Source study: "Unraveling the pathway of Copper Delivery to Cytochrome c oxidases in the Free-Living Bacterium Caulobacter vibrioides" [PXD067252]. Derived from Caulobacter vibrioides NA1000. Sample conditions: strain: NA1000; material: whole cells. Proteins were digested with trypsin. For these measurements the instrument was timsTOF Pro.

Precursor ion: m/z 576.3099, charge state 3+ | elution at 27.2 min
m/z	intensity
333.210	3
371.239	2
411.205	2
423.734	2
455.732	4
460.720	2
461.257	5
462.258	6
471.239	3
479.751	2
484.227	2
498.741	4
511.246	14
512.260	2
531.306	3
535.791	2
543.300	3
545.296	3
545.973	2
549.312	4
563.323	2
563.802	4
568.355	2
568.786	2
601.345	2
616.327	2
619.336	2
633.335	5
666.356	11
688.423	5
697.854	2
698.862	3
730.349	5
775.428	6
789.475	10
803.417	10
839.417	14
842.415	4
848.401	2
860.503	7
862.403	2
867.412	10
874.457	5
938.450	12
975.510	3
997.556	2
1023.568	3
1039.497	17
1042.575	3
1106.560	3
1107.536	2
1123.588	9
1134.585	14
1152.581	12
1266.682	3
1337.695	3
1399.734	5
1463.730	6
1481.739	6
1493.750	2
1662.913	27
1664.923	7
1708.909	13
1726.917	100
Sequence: TIRPM(+15.99)DHATILESVK
Posterior probability: 99%
Modified residues: oxidation on M5 | Molecular formula: C74H127N21O24S | Calculated mass: 1725.9084 Da | Precursor error: -0.3 ppm | Bonds covered: 9 of 14 | From protein: Pyruvate dehydrogenase E1 component subunit beta (CCNA_01800, A0A0H3C950) | Organism: Caulobacter vibrioides | Precursor neutral mass: 1725.908 Da | Order not fixed by the main ion series: T1-R3, P4-D6, V14-K15
Ion assignments: y3 (333.210), b3 (371.239), b8-H2O^2 (460.720), y4 (462.258), b9-H2O^2 (511.246), b11^2 (633.335), b6-CH4SO (666.356), y6 (688.423), b12^2 (697.854), b6 (730.349), y7 (789.475), b7-CH4SO (803.417), a7 (839.417), y8 (860.503), b7 (867.412), b8-CH4SO (874.457), b8 (938.450), y9 (997.556), b9 (1039.497), b10-H2O (1134.585), b10 (1152.581), b13-H2O (1463.730), b13 (1481.739), prec (1726.917)